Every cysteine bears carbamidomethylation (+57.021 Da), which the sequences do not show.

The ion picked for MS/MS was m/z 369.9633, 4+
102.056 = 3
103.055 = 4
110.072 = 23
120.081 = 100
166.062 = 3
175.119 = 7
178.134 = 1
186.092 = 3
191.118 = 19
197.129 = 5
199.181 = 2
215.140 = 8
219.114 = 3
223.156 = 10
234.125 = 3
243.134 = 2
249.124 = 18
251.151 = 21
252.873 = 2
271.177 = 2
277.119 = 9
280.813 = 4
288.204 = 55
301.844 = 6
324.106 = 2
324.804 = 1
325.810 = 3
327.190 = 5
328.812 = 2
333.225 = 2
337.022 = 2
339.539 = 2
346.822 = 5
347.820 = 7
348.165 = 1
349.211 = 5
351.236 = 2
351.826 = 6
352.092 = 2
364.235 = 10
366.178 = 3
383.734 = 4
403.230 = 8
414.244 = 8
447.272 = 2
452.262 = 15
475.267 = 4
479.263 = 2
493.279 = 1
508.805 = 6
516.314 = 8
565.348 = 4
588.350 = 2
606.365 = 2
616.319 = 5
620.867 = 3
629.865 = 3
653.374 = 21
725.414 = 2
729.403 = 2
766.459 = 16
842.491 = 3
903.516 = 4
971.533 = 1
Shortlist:
  AFELLHLHLDLR	99%
Modifications: none | Calculated mass: 1475.8249 Da | Intensity explained: 80% | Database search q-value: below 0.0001 | Protein match: Aminopeptidase B (RNPEP, Q9H4A4) | Precursor neutral mass: 1475.824 Da | Residues whose order the peaks leave open: A1-F2
Identified fragments: 102.056 is immonium E; 110.072 is immonium H; 120.081 is immonium F; 175.119 is y1; 191.118 is a2; 215.140 is int EL-CO; 219.114 is b2; 223.156 is int LH-CO; 243.134 is int EL; 249.124 is int FE-CO; 251.151 is int LH; 271.177 is y2-NH3; 277.119 is int FE; 288.204 is y2; 301.844 is y7^3; 327.190 is y5^2; 339.539 is y8^3; 364.235 is int LLH; 366.178 is int HLD; 383.734 is y6^2; 403.230 is y3; 452.262 is y7^2; 479.263 is int LHLD; 493.279 is int ELLH; 508.805 is y8^2; 516.314 is y4; 565.348 is y9^2; 620.867 is y10-H2O^2; 629.865 is y10^2; 653.374 is y5; 766.459 is y6; 903.516 is y7

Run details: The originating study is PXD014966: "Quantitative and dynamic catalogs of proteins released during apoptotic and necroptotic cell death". The sample was obtained from Homo sapiens. Sample conditions: time: 1 h; method: label-free. Protease for the digest: trypsin. Acquired with HCD fragmentation.